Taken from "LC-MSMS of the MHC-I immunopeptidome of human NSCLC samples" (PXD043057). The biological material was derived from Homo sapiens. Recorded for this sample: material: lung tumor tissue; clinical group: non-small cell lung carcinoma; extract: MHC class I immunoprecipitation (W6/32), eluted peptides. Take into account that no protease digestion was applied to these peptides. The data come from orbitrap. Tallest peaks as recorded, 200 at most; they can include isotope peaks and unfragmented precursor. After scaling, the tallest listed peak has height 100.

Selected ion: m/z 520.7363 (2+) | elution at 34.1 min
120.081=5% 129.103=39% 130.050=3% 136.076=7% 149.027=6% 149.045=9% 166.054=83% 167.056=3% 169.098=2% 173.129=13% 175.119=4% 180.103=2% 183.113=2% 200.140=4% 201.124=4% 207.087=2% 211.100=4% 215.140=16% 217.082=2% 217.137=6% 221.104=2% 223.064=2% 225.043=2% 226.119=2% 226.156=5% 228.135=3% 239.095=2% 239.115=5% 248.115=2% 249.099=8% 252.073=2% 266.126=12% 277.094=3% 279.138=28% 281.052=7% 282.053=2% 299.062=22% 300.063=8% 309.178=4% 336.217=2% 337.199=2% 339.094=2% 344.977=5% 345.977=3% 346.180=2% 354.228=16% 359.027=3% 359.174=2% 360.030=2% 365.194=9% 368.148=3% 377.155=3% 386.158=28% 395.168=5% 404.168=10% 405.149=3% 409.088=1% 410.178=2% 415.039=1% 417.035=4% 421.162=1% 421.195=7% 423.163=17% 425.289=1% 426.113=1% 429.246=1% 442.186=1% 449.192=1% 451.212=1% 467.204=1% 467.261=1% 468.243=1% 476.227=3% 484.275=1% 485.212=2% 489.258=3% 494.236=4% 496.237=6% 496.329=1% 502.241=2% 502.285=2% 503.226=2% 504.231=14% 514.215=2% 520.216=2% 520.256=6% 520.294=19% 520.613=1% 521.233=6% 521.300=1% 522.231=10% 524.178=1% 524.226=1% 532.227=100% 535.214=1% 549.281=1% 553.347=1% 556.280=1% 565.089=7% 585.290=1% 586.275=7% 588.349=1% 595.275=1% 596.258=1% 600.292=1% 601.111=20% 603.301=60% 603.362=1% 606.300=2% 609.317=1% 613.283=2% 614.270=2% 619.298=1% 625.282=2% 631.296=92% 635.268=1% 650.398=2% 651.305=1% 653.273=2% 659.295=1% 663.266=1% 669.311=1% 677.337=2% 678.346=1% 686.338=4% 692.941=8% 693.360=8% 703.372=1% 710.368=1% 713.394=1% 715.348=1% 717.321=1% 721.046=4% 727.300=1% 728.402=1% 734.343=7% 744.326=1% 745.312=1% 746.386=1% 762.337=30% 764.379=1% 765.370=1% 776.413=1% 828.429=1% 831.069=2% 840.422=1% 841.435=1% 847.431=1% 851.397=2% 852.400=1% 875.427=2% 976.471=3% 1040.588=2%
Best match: HEHQVMLM(ox) (near certain)
Intensity explained: 57%
Cleavages seen: 5 of 7
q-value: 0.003
From protein: Non-POU domain-containing octamer-binding protein (NONO, Q15233)
Residues: 305-312
Taxon: Homo sapiens
Order not fixed by the main ion series: H1-H3
Fragment assignments: [(166.054, "y1+"), (167.056, "y1+ isotope"), (200.140, "internal QV-CO"), (215.140, "y2-CH4SO+"), (228.135, "internal QV"), (239.115, "a2+"), (249.099, "b2-H2O+"), (266.126, "internal HQ"), (279.138, "y2+"), (346.180, "y3-CH4SO+"), (359.174, "internal QVM"), (365.194, "internal HQV"), (377.155, "internal EHQ-H2O"), (386.158, "b3-H2O+"), (395.168, "internal EHQ"), (404.168, "b3+"), (410.178, "y3+"), (494.236, "internal EHQV"), (496.237, "internal HQVM"), (504.231, "a4+"), (514.215, "b4-H2O+"), (532.227, "b4+"), (603.301, "a5+"), (613.283, "b5-H2O+"), (614.270, "b5-NH3+"), (631.296, "b5+"), (710.368, "y6-CH4SO+"), (734.343, "a6+"), (744.326, "b6-H2O+"), (745.312, "b6-NH3+"), (762.337, "b6+"), (847.431, "a7+"), (875.427, "b7+")]